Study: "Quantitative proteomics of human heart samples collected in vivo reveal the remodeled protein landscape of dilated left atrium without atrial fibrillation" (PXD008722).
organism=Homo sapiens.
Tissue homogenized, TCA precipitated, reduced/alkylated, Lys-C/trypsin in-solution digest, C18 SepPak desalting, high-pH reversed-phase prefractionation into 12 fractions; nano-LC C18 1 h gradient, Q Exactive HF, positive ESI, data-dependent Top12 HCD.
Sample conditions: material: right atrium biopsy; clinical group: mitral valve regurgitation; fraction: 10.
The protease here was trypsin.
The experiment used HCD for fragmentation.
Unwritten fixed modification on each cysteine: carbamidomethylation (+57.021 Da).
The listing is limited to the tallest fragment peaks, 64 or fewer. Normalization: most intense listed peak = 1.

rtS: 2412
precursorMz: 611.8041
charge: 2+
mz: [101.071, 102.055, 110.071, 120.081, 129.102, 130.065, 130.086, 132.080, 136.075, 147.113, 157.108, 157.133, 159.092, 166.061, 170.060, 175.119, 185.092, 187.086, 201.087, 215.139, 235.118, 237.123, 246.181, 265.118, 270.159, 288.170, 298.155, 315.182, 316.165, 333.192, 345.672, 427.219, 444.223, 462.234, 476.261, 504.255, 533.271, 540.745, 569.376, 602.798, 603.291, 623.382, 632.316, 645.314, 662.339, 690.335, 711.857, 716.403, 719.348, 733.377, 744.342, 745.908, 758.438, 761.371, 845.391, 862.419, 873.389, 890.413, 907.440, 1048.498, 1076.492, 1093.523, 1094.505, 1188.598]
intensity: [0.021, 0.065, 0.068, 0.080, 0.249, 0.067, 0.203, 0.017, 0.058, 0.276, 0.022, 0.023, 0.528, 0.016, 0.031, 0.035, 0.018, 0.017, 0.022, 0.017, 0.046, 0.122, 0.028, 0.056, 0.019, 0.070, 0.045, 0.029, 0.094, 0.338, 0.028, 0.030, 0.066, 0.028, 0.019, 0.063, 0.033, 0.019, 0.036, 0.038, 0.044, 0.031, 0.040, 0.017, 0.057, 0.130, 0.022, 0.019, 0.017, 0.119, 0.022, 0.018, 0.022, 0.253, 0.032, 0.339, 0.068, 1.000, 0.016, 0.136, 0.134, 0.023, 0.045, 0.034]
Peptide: REAFWAEWK 0.99
Elemental formula: C59H79N15O14
Cleavages seen: 5 of 8
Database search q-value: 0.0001
Protein's organism: Homo sapiens
Neutral mass: 1221.594 Da
Residues whose order the peaks leave open: R1-F4
Annotation: 147.113: y1 +K, 333.192: y2 +W, 462.234: y3 +E, 533.271: y4 +A, 719.348: y5 +W, 504.255: b4, 690.335: b5 +W, 345.672: b5^2+, 761.371: b6 +A, 890.413: b7 +E, 1076.492: b8 +W, 129.102: y1-H2O, 130.086: y1-NH3, 315.182: y2-H2O, 316.165: y2-NH3, 444.223: y3-H2O, 744.342: b6-NH3, 873.389: b7-NH3, 476.261: a4, 662.339: a5, 733.377: a6, 862.419: a7, 1048.498: a8, 602.798: parent-H2O^2+, 603.291: parent-NH3^2+, 201.087: int EA, 102.055: E immonium, 120.081: F immonium, 159.092: W immonium